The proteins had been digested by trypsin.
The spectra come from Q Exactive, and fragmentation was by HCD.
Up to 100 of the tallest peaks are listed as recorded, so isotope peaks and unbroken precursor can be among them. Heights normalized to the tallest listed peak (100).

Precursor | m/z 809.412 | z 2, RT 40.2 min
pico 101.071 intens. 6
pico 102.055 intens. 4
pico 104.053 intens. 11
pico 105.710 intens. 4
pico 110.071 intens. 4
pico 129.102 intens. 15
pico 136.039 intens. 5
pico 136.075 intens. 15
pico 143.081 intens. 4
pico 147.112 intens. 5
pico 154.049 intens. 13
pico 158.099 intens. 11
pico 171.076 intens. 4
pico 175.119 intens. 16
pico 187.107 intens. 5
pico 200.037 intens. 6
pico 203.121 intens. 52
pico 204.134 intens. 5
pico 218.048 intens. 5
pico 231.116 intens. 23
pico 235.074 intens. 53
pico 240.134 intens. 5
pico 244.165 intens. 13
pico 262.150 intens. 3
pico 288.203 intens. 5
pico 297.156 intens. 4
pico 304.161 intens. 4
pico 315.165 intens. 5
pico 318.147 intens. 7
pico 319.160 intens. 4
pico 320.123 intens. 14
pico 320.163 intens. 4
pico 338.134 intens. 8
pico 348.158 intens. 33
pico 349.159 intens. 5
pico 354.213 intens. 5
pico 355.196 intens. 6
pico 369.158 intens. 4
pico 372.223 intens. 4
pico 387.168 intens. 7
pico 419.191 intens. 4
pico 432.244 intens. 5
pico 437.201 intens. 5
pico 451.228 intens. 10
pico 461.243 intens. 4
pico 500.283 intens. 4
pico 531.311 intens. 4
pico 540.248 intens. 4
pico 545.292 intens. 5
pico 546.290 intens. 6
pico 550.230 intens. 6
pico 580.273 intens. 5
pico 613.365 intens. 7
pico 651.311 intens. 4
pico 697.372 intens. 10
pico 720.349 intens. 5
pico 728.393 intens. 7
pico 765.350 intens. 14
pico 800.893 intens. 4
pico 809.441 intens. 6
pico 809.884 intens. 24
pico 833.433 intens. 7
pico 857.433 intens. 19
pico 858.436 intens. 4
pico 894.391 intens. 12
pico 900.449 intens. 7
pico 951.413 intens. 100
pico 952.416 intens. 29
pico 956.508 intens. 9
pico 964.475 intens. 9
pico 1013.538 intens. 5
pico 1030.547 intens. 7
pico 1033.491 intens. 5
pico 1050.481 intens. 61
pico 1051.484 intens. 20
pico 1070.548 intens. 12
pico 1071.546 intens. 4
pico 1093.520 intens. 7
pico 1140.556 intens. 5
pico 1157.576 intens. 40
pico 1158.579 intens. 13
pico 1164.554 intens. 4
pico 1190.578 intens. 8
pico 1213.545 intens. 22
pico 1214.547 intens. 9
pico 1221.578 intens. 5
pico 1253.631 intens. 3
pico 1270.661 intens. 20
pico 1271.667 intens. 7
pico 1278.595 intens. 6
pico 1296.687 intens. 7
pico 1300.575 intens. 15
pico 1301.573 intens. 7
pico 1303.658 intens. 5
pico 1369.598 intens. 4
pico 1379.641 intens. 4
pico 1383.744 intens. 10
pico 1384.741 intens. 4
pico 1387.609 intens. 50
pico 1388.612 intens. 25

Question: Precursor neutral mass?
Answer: 1616.809 Da, from (m/z − 1.00728) × 2.

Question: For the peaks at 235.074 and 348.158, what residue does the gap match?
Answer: A gap of 113.084 fits leucine or isoleucine (L/I), residue mass 113.084.

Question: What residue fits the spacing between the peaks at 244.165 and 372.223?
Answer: Subtraction gives 128.058, which matches the residue mass of glutamine (Q) (128.059).

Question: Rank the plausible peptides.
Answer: SM[Oxidation]ILSNVEDLQQPK
Chance of being right: 0.99

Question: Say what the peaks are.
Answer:
235.074 → b(2)
1157.576 → y(10)
348.158 → b(3)
1270.661 → y(11)
857.433 → y(7)
129.102 → y(1)-H2O
1158.579 → y(10) iso1
244.165 → y(2)
1070.548 → y(9)
104.053 → immonium M
1383.744 → y(12)
956.508 → y(8)
613.365 → y(5)
728.393 → y(6)
1271.667 → y(11) iso1
101.071 → immonium Q
355.196 → y(3)-NH3
354.213 → y(3)-H2O
147.112 → y(1)
349.159 → b(3) iso1
315.165 → internal LSN
1140.556 → y(10)-NH3
1071.546 → y(9) iso1
461.243 → b(4)
858.436 → y(7) iso1
102.055 → immonium E
1384.741 → y(12) iso1
297.156 → internal LSN-H2O
171.076 → b(2)-CH4SO
500.283 → y(4)
800.893 → prec-NH3^2+
372.223 → y(3)
1253.631 → y(11)-NH3
Apparently also in the isolation window: MVSSYVGENAEFER, charge 2, m/z 809.36; its peaks: y(1) 175.119, b(2) 231.116, y(2) 304.161, b(3) 318.147, y(3) 451.228, y(4) 580.273, y(5) 651.311, y(6) 765.350, y(7) 894.391, y(8) 951.413, y(9) 1050.481, y(10) 1213.545, y(11) 1300.575, y(12) 1387.609